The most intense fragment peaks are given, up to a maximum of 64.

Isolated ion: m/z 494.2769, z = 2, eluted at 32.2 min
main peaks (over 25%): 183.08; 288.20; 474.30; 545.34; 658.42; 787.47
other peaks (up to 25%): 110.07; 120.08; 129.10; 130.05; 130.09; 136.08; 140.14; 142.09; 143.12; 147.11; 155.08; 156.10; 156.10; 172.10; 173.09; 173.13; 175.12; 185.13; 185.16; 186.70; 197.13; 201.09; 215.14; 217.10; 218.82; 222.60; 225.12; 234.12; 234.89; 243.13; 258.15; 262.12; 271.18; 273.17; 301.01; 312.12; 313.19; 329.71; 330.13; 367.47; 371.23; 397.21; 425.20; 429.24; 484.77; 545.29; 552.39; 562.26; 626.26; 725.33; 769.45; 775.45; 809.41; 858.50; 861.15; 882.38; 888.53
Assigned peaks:
175.12 y(1)
288.20 y(2)
474.30 y(3)
545.34 y(4)
273.17 y(4)^2
658.42 y(5)
329.71 y(5)^2
787.47 y(6)
858.50 y(7)
201.09 b(2)
330.13 b(3)
271.18 y(2)-NH3
769.45 y(6)-H2O
183.08 b(2)-H2O
312.12 b(3)-H2O
425.20 b(4)-H2O
173.09 a(2)
185.13 int LA
215.14 int EL-CO
225.12 int EL-H2O
243.13 int EL
258.15 int AK[Carboxymethyl]
371.23 int LAK[Carboxymethyl]
Top candidate: EAELAK[Carboxymethyl]LR [favoured, 75%]

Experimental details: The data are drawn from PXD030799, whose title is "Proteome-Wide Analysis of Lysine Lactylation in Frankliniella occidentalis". Derived from Frankliniella sp. BIOUG14947-G11. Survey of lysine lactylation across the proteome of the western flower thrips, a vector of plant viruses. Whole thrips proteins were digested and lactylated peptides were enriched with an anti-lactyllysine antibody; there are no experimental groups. Conditions of this sample: material: whole insect; extract: anti-lactyllysine immunoaffinity enrichment. The peptides come from proteins digested with trypsin. Instrument: Q Exactive HF, HCD.